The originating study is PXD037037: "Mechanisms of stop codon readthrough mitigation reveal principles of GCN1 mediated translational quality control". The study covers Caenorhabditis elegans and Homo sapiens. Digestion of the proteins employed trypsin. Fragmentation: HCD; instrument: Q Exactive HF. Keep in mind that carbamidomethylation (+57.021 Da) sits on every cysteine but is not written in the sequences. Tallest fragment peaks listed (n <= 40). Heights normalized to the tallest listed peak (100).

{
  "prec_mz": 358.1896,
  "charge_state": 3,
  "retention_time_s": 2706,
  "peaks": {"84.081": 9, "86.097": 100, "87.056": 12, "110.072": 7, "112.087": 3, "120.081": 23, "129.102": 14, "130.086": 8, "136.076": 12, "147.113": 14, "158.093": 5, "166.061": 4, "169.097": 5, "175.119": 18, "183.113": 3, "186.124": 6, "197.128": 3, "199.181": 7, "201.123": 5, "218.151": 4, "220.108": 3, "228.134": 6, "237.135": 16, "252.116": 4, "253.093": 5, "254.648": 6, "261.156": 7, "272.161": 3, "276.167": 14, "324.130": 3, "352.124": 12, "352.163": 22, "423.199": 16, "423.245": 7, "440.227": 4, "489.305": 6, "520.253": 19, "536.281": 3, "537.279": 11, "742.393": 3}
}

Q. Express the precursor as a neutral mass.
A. M = (m/z − 1.00728) × 3 = 1071.547 Da.

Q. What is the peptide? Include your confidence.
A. VHDAINFTR
Probability correct: 0.99

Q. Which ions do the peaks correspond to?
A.
y1	175.119
y2	276.167
y4	537.279
b2	237.135
b3	352.163
b4	423.199
b5	536.281
y1-NH3	158.093
y4-NH3	520.253
internal IN	228.134
internal HD	253.093
internal HDA	324.130
immonium L/I	86.097
immonium N	87.056
immonium H	110.072
immonium R-NH3	112.087
immonium F	120.081

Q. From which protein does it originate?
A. B box-type domain-containing protein (nhl-2, Q19818, Caenorhabditis elegans), residues 370 to 378.